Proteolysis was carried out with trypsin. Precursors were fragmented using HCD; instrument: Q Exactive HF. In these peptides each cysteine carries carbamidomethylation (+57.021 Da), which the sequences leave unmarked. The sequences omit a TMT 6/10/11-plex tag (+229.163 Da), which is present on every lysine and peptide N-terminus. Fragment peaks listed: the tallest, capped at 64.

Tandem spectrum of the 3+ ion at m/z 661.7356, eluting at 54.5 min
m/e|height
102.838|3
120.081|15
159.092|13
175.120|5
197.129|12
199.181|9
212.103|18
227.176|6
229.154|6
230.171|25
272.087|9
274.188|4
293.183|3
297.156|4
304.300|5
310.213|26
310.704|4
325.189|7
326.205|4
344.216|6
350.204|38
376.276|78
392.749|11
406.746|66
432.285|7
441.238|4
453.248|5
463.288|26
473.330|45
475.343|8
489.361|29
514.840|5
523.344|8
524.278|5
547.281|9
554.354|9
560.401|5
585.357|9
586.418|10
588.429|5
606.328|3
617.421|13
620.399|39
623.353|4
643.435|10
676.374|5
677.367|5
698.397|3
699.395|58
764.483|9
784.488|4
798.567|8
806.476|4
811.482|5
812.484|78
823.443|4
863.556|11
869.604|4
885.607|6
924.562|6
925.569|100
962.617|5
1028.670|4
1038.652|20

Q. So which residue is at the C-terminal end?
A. K (lysine).

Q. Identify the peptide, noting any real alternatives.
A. NPLPLVVNTWPFK
Est. probability: 0.99
Close rivals: none in contention

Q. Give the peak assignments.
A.
* 376.276 = y1
* 620.399 = y3
* 310.213 = int(PLV)
* 230.171 = intact tag
* 120.081 = immonium F
* 159.092 = immonium W
* 863.556 = b6
* 554.354 = b3
* 764.483 = b5
* 523.344 = y2
* 344.216 = b1
* 811.482 = y12-H2O^2
* 962.617 = b7
* 806.476 = y4
* 310.704 = y3^2

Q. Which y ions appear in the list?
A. y1, y2, y3 and y4.